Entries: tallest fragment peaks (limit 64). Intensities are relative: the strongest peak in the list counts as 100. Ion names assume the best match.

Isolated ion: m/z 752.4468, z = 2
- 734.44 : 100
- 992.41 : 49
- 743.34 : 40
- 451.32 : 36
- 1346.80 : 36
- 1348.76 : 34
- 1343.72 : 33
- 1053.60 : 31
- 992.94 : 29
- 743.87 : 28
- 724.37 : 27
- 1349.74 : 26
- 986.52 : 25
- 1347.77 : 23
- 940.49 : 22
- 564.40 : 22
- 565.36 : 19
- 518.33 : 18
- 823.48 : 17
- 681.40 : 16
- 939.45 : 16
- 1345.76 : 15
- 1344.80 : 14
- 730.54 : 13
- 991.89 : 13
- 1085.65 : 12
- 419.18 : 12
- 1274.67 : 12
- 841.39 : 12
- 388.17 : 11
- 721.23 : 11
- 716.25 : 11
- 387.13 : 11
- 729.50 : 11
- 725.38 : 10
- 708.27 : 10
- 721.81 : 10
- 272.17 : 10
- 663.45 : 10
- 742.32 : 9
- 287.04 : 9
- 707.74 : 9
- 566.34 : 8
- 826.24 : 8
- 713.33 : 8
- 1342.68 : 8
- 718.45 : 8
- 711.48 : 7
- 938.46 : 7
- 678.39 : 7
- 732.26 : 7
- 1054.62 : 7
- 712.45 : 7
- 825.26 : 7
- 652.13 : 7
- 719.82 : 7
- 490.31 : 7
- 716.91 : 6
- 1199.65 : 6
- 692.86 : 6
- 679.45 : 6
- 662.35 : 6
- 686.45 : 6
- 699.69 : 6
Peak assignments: y1+ at 451.32, y2+ at 564.40, y3+ at 663.45, y4+ at 823.48, y5+ at 986.52, y6+ at 1085.65, b1+ at 419.18, b2+ at 518.33, b3+ at 681.40, b4+ at 841.39, b5+ at 940.49, b6+ at 1053.60, a2+ at 490.31, p-H2O++ at 743.34, b6+ isotope at 1054.62
Best candidate: [TMTpro]-NVYC[Carbamidomethyl]VIK[TMTpro], probability 99%
Modifications: a TMTpro tag on the N-terminus, carbamidomethylation on C4 and a TMTpro tag on K7 | Chemical formula: C56[13C]14H116N12[15N]4O17S | Calculated monoisotopic mass: 1502.8776 Da | Backbone bonds with an ion: 6 of 6 | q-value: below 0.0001

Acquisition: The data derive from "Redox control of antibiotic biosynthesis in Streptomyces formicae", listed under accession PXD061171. Derived from Streptomyces formicae. The sample: material: whole-cell biomass; medium: SFM agar; time: 5 days growth. Protease used: trypsin. Spectra were acquired by CID fragmentation; the instrument was Orbitrap Eclipse. Fragments were measured at unit resolution, so match them within 0.5 m/z.